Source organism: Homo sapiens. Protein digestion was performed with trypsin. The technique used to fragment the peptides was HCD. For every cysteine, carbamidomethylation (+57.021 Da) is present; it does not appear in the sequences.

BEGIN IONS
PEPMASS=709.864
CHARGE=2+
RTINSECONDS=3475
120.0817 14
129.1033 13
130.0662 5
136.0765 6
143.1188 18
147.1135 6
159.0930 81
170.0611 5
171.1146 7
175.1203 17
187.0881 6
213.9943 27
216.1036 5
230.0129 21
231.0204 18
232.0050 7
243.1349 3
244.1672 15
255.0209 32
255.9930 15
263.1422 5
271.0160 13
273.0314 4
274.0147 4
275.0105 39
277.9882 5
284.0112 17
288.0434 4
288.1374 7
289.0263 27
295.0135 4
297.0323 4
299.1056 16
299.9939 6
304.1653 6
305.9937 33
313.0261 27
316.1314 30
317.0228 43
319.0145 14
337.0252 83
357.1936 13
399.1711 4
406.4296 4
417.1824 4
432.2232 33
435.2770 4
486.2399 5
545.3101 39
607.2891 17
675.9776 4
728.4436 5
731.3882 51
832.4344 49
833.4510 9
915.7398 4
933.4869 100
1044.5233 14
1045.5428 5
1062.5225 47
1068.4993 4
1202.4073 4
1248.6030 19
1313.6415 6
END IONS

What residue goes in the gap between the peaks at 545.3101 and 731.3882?
A gap of 186.0781 fits tryptophan (W), residue mass 186.0793.

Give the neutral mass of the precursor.
Take the m/z, subtract 1.00728, multiply what remains by 2, and you get 1417.713 Da.

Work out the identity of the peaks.
y1 +R: 175.1203
y2 +E: 304.1653
y3 +Q: 432.2232
y4 +I: 545.3101
y5 +W: 731.3882
y6 +T: 832.4344
y7 +T: 933.4869
y8 +E: 1062.5225
y9 +W: 1248.6030
b2 +GI: 171.1146
b3 +W: 357.1936
b4 +E: 486.2399
y8-H2O: 1044.5233
a2: 143.1188
int(TW): 288.1374
int(WE): 316.1314
int(WET-H2O): 399.1711
int(WET): 417.1824
imm. W: 159.0930

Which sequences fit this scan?
GIWETTWIQER (very strong, 99%)

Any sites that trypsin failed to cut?
No.

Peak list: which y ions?
y1, y2, y3, y4, y5, y6, y7, y8 and y9.

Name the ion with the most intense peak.
It is y7 at m/z 933.4869: the last 7 residues (TTWIQER), charge 1+.

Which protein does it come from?
Frizzled-3 (FZD3, Q9NPG1), residues 447 to 457.